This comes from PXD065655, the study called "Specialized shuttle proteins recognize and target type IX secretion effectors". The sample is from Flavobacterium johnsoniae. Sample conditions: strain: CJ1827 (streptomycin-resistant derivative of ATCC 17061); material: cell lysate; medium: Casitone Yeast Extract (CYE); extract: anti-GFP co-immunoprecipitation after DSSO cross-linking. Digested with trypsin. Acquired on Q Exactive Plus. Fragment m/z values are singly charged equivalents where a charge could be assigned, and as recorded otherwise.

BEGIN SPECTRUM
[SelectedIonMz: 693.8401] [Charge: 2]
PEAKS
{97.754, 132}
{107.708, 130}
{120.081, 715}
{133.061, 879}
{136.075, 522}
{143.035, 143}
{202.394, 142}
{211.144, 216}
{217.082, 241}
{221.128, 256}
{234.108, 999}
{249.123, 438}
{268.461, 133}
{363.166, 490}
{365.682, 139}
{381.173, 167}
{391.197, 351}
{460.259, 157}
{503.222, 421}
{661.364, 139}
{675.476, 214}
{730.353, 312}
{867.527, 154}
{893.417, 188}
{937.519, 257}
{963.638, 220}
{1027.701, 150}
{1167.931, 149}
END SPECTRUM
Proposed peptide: M(+15.99)GANIINYIFTN
Reliability: 99%
Other possibilities: n/a
Modifications: oxidation on M1 | Formula: C62H95N15O19S | Theoretical neutral mass: 1385.6649 Da | Precursor mass error: +0.5 ppm
Peaks accounted for:
234.11	y2
133.06	y1
120.08	imm F
136.08	imm Y
363.17	y3-H2O
249.12	internal FT
503.22	b5
391.20	internal INY
730.35	b7
221.13	internal FT-CO
217.08	y2-NH3
893.42	b8
381.17	y3